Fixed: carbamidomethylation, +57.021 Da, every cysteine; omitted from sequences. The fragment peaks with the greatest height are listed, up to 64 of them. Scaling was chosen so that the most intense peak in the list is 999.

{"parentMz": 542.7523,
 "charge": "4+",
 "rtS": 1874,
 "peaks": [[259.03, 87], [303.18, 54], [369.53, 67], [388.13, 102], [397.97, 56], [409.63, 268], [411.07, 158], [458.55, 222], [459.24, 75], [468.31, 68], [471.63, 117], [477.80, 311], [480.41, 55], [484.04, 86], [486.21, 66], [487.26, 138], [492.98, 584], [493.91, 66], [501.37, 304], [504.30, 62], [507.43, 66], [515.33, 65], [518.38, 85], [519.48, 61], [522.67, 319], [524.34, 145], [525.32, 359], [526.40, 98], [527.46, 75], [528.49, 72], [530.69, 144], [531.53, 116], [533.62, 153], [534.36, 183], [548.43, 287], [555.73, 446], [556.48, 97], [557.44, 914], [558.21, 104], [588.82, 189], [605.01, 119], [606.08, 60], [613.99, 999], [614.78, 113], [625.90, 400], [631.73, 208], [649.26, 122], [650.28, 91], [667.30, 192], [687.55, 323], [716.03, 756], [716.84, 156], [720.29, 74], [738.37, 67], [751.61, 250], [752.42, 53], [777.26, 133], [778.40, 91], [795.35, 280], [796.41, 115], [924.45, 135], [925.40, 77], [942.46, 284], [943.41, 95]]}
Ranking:
#1 QM[+15.9949]EVYAGFLEYTDHHVGR | almost certain, 99%
Mods: oxidation on M2 | Formula: C96H138N26O30S | Precursor mass error: +0.4 ppm | Explained intensity: 58% | Cleavages seen: 10 of 17 | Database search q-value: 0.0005 | Organism: Mycobacterium tuberculosis | Measured neutral mass: 2166.980 Da
Peaks accounted for: b2-NH3 (259.03); y5 2+ (303.18); b3-NH3 (388.13); y4 (468.31); y12 3+ (477.80); b4-H2O (486.21); b4-NH3 (487.26); y8 2+ (492.98); y13 3+ (501.37); b4 (504.30); y14 3+ (555.73); y9 2+ (557.44); y15 3+ (588.82); y10 2+ (613.99); b5-H2O (649.26); b5 (667.30); y11 2+ (687.55); y12 2+ (716.03); b6 (738.37); y13 2+ (751.61); b7-H2O (777.26); b7 (795.35); b7 13C (796.41); b8-H2O (924.45); b8 (942.46); b8 13C (943.41)

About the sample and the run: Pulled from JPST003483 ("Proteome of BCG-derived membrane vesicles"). The biological source of the sample is Mycobacterium tuberculosis variant bovis BCG. Sample details: strain: BCG; material: membrane vesicles; extract: SDS-PAGE in-gel tryptic digest. Enzymatic digestion was performed using trypsin. Instrument of acquisition: LTQ Orbitrap Velos Pro. The fragment scans are low resolution (about ±0.5 m/z).